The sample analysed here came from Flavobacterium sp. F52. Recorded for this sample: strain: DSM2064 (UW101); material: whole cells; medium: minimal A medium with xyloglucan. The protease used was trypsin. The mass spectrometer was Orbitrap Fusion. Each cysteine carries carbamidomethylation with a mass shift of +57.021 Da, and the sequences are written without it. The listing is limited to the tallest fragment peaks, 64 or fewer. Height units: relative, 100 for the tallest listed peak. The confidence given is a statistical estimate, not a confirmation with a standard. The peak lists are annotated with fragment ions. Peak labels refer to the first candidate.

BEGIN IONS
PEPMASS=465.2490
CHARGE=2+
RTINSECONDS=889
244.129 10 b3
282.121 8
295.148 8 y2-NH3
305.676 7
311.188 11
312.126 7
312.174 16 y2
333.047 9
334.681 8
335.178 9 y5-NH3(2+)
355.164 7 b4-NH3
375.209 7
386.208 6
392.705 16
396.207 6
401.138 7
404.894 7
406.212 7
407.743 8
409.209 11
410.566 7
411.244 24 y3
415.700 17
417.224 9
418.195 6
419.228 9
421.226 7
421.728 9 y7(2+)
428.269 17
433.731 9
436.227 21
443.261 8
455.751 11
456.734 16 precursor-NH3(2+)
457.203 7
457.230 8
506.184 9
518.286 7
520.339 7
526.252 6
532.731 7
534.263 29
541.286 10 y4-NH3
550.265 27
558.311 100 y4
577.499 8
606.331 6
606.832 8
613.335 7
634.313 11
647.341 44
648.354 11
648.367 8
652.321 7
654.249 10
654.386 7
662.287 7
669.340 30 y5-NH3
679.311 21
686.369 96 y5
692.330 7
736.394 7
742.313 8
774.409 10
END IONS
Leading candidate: SGVQFVHR
Probability correct: 99%
Mods: none | Precursor error: -4.8 ppm | Share of listed intensity explained: 38% | Backbone bonds with an ion: 5 of 7 | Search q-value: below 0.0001 | Residues the ladder does not order: G2-V3, H7-R8